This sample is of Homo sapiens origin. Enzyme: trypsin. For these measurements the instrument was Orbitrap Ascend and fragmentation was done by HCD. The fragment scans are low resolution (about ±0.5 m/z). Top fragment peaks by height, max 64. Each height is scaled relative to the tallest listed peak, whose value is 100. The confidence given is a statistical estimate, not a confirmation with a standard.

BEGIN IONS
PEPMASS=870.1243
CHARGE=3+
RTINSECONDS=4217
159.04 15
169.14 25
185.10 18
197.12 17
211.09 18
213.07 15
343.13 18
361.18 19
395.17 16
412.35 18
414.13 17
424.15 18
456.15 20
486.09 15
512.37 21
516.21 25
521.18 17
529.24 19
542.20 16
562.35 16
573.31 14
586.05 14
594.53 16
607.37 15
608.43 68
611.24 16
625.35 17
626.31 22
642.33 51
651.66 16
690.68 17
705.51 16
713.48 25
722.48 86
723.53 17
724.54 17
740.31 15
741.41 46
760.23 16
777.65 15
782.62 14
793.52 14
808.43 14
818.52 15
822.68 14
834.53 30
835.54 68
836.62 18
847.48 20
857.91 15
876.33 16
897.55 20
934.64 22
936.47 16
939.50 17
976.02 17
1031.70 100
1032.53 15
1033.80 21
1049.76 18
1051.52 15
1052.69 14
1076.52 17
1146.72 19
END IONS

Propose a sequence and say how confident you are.
#1 FGNPLLVQDVESYDPVLNPVLNR[+10.0083], 0.99

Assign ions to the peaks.
185.10,y1
412.35,y3
529.24,b5
608.43,y5
625.35,b6-NH3
642.33,b6
713.48,a7
722.48,y6
723.53,y6 isotope
741.41,b7
818.52,y7-NH3
835.54,y7
836.62,y7 isotope
934.64,y8
1031.70,y9
1032.53,y9 isotope
1049.76,b19++
1146.72,y10

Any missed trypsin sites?
No missed sites.

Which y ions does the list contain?
y1, y3, y5, y6, y7, y8, y9 and y10.

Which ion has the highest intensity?
Peak m/z 1031.70 -> y9: the last 9 residues (PVLNPVLNR), charge 1+.

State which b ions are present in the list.
b5, b6, b7 and b19.